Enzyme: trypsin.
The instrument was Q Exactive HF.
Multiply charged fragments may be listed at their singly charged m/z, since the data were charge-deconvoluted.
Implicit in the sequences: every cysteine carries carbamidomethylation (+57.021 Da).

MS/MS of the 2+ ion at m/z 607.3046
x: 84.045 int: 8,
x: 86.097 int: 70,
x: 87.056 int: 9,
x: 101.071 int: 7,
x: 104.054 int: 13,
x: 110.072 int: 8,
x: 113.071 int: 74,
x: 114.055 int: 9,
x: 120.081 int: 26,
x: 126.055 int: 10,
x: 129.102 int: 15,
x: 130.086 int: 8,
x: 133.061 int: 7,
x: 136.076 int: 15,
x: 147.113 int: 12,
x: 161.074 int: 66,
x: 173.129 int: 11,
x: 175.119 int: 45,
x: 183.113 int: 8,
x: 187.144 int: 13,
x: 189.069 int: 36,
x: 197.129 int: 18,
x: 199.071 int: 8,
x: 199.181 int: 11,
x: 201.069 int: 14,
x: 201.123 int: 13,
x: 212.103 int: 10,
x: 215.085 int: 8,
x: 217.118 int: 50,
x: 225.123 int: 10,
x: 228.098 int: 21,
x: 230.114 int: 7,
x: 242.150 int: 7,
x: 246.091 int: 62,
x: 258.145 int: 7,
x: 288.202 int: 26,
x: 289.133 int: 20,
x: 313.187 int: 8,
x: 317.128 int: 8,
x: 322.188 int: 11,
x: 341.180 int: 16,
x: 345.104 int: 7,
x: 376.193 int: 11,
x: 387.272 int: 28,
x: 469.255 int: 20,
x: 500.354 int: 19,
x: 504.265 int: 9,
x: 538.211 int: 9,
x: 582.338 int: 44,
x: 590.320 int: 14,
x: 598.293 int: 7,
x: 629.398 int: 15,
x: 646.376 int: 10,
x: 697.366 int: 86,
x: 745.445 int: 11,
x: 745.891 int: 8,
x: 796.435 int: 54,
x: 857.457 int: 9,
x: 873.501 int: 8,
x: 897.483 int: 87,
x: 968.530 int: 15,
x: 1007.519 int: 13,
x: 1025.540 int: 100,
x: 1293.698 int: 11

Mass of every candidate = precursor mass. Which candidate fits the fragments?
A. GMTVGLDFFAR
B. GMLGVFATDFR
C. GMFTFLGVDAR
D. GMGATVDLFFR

Answer: D
The number of matched b and y ions is 3 for A, 4 for B, 3 for C and 11 for D.

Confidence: near certain
Peaks accounted for:
- 86.097: Imm-L/I
- 104.054: Imm-M
- 120.081: Imm-F
- 161.074: a2
- 173.129: internal-TV-CO
- 175.119: y1
- 183.113: internal-TV-H2O
- 189.069: b2
- 201.123: internal-TV
- 212.103: internal-GAT-H2O
- 230.114: internal-GAT
- 246.091: b3
- 289.133: a4
- 317.128: b4
- 322.188: y2
- 469.255: y3
- 504.265: y9-H2O²⁺
- 582.338: y4
- 697.366: y5
- 796.435: y6
- 897.483: y7
- 1025.540: y9